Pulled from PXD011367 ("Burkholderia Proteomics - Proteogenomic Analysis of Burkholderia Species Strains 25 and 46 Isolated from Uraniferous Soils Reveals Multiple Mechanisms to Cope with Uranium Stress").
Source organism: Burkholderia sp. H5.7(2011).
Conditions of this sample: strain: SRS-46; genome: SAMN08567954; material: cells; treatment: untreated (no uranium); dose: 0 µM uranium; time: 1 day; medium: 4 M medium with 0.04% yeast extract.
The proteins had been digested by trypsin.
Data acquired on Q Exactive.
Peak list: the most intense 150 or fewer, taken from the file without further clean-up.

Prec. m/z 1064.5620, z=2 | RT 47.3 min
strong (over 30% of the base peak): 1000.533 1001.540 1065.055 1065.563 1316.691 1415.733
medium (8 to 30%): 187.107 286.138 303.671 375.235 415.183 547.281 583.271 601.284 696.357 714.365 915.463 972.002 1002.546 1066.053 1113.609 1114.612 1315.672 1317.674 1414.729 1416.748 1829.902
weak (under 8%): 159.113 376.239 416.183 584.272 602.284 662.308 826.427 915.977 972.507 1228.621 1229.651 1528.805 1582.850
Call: SVIGDEIVSDIPLKDGDSLR (probable, 90%)
Mods: none
Elemental formula: C91H154N24O34
Monoisotopic mass: 2127.1059 Da
Observed mass: 2127.109 Da
Order not fixed by the main ion series: S1-V2, I3-E6, S9-D10, P12-K14, G16-D17, S18-R20
Labelled peaks:
mz,ion
375.235,y3
547.281,y5
662.308,y6
1000.533,y9
1113.609,y10
1315.672,y12
1414.729,y13
187.107,b2
601.284,b6
714.365,b7
583.271,b6-H2O
696.357,b7-H2O
159.113,a2
286.138,IGD internal
415.183,IGDE internal
376.239,y3 M+1
584.272,b6-H2O M+1
602.284,b6 M+1
1001.540,y9 M+1
1002.546,y9 M+2